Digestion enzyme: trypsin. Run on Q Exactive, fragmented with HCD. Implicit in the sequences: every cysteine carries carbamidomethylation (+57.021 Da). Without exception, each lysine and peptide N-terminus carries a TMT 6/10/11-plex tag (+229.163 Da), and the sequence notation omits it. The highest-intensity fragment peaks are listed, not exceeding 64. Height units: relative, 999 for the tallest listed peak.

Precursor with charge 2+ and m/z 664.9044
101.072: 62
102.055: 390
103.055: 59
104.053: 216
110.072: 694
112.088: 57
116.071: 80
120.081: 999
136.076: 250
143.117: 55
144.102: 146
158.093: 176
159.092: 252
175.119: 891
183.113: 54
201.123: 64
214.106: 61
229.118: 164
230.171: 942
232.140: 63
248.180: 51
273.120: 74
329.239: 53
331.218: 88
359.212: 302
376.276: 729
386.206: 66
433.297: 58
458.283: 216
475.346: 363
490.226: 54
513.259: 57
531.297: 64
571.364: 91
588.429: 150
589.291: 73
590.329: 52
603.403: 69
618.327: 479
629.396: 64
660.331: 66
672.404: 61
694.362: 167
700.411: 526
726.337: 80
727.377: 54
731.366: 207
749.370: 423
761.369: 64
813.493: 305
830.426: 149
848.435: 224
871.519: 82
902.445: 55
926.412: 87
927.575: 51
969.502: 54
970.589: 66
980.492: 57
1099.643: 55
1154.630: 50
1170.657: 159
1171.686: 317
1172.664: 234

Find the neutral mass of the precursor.
1327.794 Da, found by subtracting 1.00728 from the m/z and multiplying the difference by 2.

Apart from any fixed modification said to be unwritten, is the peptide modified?
No.

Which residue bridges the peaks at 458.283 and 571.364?
Gap of 113.081 observed, consistent with residue mass 113.084 for leucine or isoleucine (L/I).

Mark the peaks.
175.119	y1
629.396	y5
871.519	y7
970.589	y8
359.212	b1
458.283	b2
571.364	b3
700.411	b4
813.493	b5
158.093	y1-NH3
273.120	y2-NH3
386.206	y3-NH3
331.218	a1
102.055	E immonium
112.088	R-NH3 immonium
230.171	tag ion

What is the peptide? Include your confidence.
{"EVLELLLDR": 0.98}

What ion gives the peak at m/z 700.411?
That's b4 at m/z 700.411, in other words the first 4 residues (EVLE), charge 1+.

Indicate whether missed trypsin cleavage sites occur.
Zero missed sites.